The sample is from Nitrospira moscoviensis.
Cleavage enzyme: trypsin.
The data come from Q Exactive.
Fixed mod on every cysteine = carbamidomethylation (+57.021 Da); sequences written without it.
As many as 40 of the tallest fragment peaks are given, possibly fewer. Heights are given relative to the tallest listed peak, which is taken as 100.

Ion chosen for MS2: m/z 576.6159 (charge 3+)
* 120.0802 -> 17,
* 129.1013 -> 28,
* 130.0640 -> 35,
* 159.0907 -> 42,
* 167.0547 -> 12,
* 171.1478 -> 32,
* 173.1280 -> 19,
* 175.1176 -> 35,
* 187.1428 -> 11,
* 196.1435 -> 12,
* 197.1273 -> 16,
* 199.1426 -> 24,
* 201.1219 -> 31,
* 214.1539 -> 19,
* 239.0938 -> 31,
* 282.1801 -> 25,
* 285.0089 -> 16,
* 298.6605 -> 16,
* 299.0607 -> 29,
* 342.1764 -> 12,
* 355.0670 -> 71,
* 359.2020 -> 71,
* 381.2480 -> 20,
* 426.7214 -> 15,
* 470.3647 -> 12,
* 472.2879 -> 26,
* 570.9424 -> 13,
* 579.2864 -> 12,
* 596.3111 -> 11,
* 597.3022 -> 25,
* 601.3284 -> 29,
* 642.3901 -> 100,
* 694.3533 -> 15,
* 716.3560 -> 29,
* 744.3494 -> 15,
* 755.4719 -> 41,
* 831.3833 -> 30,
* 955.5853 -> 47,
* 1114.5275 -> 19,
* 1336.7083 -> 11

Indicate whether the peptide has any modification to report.
No, there is none to report.

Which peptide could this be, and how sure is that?
QLTRDPWDDEIPSR
Probability correct: 99%

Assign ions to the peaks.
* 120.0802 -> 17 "unassigned",
* 129.1013 -> 28 "unassigned",
* 130.0640 -> 35 "unassigned",
* 159.0907 -> 42 "Imm-W",
* 167.0547 -> 12 "unassigned",
* 171.1478 -> 32 "unassigned",
* 173.1280 -> 19 "unassigned",
* 175.1176 -> 35 "y1",
* 187.1428 -> 11 "unassigned",
* 196.1435 -> 12 "unassigned",
* 197.1273 -> 16 "unassigned",
* 199.1426 -> 24 "unassigned",
* 201.1219 -> 31 "unassigned",
* 214.1539 -> 19 "a2",
* 239.0938 -> 31 "unassigned",
* 282.1801 -> 25 "unassigned",
* 285.0089 -> 16 "unassigned",
* 298.6605 -> 16 "b5-18(2+)",
* 299.0607 -> 29 "unassigned",
* 342.1764 -> 12 "y3-17",
* 355.0670 -> 71 "unassigned",
* 359.2020 -> 71 "y3",
* 381.2480 -> 20 "unassigned",
* 426.7214 -> 15 "unassigned",
* 470.3647 -> 12 "unassigned",
* 472.2879 -> 26 "y4",
* 570.9424 -> 13 "precursor-17(3+)",
* 579.2864 -> 12 "unassigned",
* 596.3111 -> 11 "b5-18",
* 597.3022 -> 25 "b5-17",
* 601.3284 -> 29 "y5",
* 642.3901 -> 100 "unassigned",
* 694.3533 -> 15 "b6-17",
* 716.3560 -> 29 "y6",
* 744.3494 -> 15 "unassigned",
* 755.4719 -> 41 "unassigned",
* 831.3833 -> 30 "y7",
* 955.5853 -> 47 "unassigned",
* 1114.5275 -> 19 "y9",
* 1336.7083 -> 11 "unassigned"

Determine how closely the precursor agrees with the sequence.
The error is -0.9 ppm relative to the theoretical m/z of 576.6164.

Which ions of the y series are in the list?
y1, y3, y4, y5, y6, y7 and y9.

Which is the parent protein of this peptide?
Small ribosomal subunit protein bS1 (rpsA, A0A0K2G782), residues 443 to 456.

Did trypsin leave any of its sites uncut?
Missed after R4; count 1.